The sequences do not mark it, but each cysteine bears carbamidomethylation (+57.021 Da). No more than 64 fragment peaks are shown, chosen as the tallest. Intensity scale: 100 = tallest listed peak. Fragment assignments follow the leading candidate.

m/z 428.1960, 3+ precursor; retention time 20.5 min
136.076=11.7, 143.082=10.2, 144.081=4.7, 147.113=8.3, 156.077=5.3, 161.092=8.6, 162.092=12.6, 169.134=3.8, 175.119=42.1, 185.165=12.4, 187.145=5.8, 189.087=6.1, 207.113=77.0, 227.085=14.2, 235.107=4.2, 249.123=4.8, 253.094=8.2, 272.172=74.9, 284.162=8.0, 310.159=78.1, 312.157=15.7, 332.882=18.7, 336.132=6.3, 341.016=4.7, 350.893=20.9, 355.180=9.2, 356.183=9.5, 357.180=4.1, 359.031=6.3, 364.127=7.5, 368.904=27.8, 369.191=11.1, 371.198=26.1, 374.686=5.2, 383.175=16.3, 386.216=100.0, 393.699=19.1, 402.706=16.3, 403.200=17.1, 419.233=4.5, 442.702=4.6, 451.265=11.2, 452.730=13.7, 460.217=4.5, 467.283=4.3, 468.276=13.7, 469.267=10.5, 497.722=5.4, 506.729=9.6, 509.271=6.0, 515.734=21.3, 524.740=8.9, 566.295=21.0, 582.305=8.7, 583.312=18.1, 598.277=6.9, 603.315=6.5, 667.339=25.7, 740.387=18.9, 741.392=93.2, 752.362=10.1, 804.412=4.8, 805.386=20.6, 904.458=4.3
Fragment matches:
175.119 y1
451.265 y3
566.295 y4
667.339 y5
804.412 y6
402.706 y6^2
460.217 y7^2
524.740 y8^2
598.277 y9^2
235.107 b2
393.699 y6-H2O^2
515.734 y8-H2O^2
207.113 a2
136.076 imm. Y
Proposed peptide: SFEDHTDYIR [0.99]
Elemental formula: C56H79N15O20 | Monoisotopic mass: 1281.5626 Da | Matched intensity: 25% | Backbone bonds with an ion: 8 of 9 | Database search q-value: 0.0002 | Neutral mass: 1281.566 Da

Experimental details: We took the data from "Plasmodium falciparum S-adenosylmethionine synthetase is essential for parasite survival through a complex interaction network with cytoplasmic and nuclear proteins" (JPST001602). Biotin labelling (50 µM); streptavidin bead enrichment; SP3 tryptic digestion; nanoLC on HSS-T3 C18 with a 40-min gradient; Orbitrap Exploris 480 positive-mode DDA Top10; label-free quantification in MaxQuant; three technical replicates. Sample details: organism: Plasmodium falciparum; strain: NF54; extract: streptavidin pull-down of biotinylated proteins; method: nanoLC-MS/MS Orbitrap Exploris 480 DDA positive mode. The protease here was trypsin. Dissociation method: HCD.